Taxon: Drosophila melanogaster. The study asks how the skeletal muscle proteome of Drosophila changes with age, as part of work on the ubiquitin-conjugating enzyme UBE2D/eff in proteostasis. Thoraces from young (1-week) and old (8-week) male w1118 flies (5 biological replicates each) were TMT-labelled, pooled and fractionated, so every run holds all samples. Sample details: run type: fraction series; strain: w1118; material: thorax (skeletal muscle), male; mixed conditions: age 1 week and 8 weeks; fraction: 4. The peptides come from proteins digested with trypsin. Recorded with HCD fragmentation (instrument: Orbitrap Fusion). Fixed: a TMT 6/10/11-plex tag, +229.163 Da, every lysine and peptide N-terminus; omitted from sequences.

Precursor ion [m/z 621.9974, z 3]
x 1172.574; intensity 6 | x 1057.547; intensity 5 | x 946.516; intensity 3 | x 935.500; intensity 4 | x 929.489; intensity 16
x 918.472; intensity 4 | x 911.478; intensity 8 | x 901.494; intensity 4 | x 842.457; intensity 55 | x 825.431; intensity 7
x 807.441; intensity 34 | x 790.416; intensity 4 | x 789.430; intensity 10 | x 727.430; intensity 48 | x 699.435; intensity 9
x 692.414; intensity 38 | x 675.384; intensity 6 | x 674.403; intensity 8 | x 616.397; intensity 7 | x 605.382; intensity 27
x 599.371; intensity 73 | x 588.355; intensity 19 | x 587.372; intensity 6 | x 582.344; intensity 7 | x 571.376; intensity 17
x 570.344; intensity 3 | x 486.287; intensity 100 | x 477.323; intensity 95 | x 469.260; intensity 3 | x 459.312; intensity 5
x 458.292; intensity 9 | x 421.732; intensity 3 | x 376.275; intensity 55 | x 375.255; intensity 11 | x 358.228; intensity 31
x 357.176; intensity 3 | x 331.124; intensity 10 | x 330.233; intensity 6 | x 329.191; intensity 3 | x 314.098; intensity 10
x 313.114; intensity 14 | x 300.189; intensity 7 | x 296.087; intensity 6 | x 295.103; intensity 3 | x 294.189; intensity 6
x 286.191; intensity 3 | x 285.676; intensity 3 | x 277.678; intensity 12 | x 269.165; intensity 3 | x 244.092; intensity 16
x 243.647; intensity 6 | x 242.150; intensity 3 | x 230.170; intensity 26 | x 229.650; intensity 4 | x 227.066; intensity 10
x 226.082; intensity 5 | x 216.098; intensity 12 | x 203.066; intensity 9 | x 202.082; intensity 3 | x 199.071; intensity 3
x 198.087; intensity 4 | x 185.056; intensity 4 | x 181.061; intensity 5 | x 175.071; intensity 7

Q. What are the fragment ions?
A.
376.275,y(1) +K
477.323,y(2) +T
605.382,y(3) +Q
692.414,y(4) +S
807.441,y(5) +D
935.500,y(6) +Q
358.228,b(1) +Q
486.287,b(2) +Q
599.371,b(3) +L
727.430,b(4) +Q
842.457,b(5) +D
929.489,b(6) +S
1057.547,b(7) +Q
1172.574,b(8) +D
459.312,y(2)-H2O
587.372,y(3)-H2O
588.355,y(3)-NH3
294.189,y(3)-H2O++
674.403,y(4)-H2O
675.384,y(4)-NH3
789.430,y(5)-H2O
790.416,y(5)-NH3
918.472,y(6)-NH3
469.260,b(2)-NH3
582.344,b(3)-NH3
825.431,b(5)-NH3
911.478,b(6)-H2O
330.233,a(1)
458.292,a(2)
571.376,a(3)
699.435,a(4)
901.494,a(6)
175.071,internal-DS-CO
185.056,internal-DS-H2O
198.087,internal-SQ-H2O
203.066,internal-DS
216.098,internal-SQ
242.150,internal-QL
244.092,internal-QD
313.114,internal-QDS-H2O
331.124,internal-QDS
357.176,internal-LQD
230.170,intact tag

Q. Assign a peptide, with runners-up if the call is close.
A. QQLQDSQDSQTK
Est. probability: 99%

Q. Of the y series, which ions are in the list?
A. y1, y2, y3, y4, y5 and y6.

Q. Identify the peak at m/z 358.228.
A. m/z 358.228, ion b(1), the first residue (Q), charge 1+.

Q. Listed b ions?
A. b1, b2, b3, b4, b5, b6, b7 and b8.

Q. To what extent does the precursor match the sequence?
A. Expected m/z 621.9986; deviation -1.9 ppm.